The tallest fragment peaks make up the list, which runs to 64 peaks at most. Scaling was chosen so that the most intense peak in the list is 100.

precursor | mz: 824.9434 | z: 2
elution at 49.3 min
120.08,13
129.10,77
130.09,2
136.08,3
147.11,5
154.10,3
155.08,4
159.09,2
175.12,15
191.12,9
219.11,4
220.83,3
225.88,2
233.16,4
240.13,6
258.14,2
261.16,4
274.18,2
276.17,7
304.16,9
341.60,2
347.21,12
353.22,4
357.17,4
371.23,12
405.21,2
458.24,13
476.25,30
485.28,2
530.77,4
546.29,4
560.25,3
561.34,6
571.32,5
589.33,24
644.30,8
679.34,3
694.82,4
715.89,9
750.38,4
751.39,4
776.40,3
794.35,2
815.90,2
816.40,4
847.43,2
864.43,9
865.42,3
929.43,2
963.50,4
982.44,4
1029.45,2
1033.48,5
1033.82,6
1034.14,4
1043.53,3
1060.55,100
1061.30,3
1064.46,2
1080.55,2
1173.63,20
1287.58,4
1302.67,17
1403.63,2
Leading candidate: AFKELPVNAQNYVR (high)
Formula: C75H117N21O21
Mass error: -0.6 ppm
Matched intensity: 63%
Cleavages seen: 10 of 13
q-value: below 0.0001
Taxon: Homo sapiens
Peak assignments:
120.08,13 "F immonium"
129.10,77 "none"
130.09,2 "none"
136.08,3 "Y immonium"
147.11,5 "none"
154.10,3 "none"
155.08,4 "none"
159.09,2 "none"
175.12,15 "y1"
191.12,9 "a2"
219.11,4 "b2"
220.83,3 "none"
225.88,2 "none"
233.16,4 "none"
240.13,6 "internal KE-H2O"
258.14,2 "internal KE"
261.16,4 "none"
274.18,2 "y2"
276.17,7 "internal FK"
304.16,9 "none"
341.60,2 "none"
347.21,12 "b3"
353.22,4 "internal KEL-H2O"
357.17,4 "none"
371.23,12 "internal KEL"
405.21,2 "internal FKE"
458.24,13 "b4-H2O"
476.25,30 "b4"
485.28,2 "none"
530.77,4 "y9 2+"
546.29,4 "none"
560.25,3 "none"
561.34,6 "a5"
571.32,5 "b5-H2O"
589.33,24 "b5"
644.30,8 "none"
679.34,3 "y5"
694.82,4 "none"
715.89,9 "y12 2+"
750.38,4 "y6"
751.39,4 "none"
776.40,3 "none"
794.35,2 "none"
815.90,2 "none"
816.40,4 "none"
847.43,2 "none"
864.43,9 "y7"
865.42,3 "none"
929.43,2 "none"
963.50,4 "y8"
982.44,4 "none"
1029.45,2 "none"
1033.48,5 "none"
1033.82,6 "none"
1034.14,4 "none"
1043.53,3 "y9-NH3"
1060.55,100 "y9"
1061.30,3 "none"
1064.46,2 "none"
1080.55,2 "none"
1173.63,20 "y10"
1287.58,4 "none"
1302.67,17 "y11"
1403.63,2 "none"

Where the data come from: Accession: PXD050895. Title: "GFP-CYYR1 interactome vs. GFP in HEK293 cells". Sample organism: Homo sapiens. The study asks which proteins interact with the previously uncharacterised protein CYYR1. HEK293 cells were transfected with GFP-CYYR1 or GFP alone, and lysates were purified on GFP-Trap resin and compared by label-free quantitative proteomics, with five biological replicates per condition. Sample conditions: strain: HEK293; material: cell lysate; extract: GFP-Trap affinity pull-down. Proteins were cut into peptides with trypsin. Instrument used: Q Exactive HF-X. Fragmentation used: HCD.